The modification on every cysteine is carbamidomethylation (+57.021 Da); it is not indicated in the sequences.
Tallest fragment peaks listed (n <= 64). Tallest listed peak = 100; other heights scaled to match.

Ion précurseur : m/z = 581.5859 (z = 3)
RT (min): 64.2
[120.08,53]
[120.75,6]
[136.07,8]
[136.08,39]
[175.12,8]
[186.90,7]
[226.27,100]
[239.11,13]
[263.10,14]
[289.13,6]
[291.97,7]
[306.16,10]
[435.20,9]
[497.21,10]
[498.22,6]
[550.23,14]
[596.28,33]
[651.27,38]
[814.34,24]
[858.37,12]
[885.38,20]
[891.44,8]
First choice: THNSGVFDAYTDEMR - confident, 99%
Modifications: none | Formula: C73H107N21O27S | Share of listed intensity explained: 68% | Precursor neutral mass: 1741.736 Da | Order taken from the database: T1-H2, N3-G5, F7-D8
Identified fragments:
  175.12 y1
  306.16 y2
  435.20 y3
  550.23 y4
  651.27 y5
  814.34 y6
  885.38 y7
  239.11 b2
  497.21 b5
  596.28 b6
  858.37 b8
  289.13 y2-17
  263.10 FD internal
  120.08 Imm-F
  136.08 Imm-Y

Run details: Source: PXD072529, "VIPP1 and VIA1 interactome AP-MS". The study's record names Synechocystis sp. PCC 6803 and Chlamydomonas reinhardtii. Recorded for this sample: extract: co-immunoprecipitation eluate, in-gel trypsin digest. Enzyme: trypsin. Fragmentation | HCD.